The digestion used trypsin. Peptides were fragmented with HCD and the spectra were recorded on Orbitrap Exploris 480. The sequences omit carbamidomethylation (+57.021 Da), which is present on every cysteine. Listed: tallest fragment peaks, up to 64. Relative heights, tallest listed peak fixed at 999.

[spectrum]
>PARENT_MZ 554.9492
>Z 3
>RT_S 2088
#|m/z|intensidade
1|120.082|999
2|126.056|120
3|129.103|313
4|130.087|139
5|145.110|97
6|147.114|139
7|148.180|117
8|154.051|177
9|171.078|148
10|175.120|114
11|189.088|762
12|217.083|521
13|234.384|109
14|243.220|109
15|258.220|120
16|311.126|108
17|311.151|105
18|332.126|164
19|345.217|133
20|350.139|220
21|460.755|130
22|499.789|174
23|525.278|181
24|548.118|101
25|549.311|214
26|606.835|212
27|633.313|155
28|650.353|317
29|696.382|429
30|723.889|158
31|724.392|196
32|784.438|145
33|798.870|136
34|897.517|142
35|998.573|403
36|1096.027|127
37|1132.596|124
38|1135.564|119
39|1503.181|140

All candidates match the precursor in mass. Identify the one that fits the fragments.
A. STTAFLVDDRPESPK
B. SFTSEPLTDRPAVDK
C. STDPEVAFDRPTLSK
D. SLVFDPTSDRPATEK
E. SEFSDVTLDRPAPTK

Final answer: E, SEFSDVTLDRPAPTK.

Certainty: very strong
Annotation: F immonium = 120.082, y1-H2O = 129.103, y1-NH3 = 130.087, y1 = 147.114, a2 = 189.088, b2 = 217.083, internal-FSD-H2O = 332.126, y3 = 345.217, internal-FSD = 350.139, y9²⁺ = 499.789, y11²⁺ = 606.835, y12²⁺ = 650.353, y13²⁺ = 723.889, y13²⁺ iso1 = 724.392, y7 = 784.438, y8 = 897.517, y9 = 998.573